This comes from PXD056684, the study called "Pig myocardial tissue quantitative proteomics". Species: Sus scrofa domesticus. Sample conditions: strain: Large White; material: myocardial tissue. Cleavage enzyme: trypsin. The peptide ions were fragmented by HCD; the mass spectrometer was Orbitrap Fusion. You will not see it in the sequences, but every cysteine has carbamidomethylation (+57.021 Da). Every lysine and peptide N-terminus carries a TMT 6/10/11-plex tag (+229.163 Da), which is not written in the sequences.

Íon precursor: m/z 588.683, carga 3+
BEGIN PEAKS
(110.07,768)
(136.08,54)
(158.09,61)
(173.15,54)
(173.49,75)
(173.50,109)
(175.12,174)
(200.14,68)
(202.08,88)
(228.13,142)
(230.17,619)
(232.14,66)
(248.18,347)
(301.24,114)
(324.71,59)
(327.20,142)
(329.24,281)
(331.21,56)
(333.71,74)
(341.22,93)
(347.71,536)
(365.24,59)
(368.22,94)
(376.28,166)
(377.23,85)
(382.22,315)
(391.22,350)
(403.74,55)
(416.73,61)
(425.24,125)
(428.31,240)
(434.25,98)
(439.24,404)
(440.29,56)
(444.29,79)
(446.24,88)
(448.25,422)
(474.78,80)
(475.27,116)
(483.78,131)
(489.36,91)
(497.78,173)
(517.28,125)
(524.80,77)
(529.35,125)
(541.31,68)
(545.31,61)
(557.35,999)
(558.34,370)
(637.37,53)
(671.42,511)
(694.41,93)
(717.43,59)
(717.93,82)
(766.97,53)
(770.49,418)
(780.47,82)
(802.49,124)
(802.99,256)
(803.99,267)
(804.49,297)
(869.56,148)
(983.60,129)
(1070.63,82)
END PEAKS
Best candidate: VVEHSNVVINLVGR
Match confidence: very strong
PTMs: only the fixed ones
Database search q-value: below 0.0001
Precursor neutral mass: 1763.027 Da
Stretches of unproven order: I9-N10
Ions assigned:
ion	m/z
Imm-H	110.07
y1-NH3	158.09
y1	175.12
IN-CO internal	200.14
SN internal	202.08
IN internal	228.13
cleaved tag	230.17
y2	232.14
a1	301.24
VIN internal	327.20
b1	329.24
y3	331.21
INL internal	341.22
b4++	347.71
b5-H2O++	382.22
b5++	391.22
b2	428.31
b6-H2O++	439.24
VINL internal	440.29
y4	444.29
b6++	448.25
b7++	497.78
a3	529.35
y5-NH3	541.31
b3	557.35
y6	671.42
b4	694.41
y7	770.49
y8	869.56
y9	983.60
y10	1070.63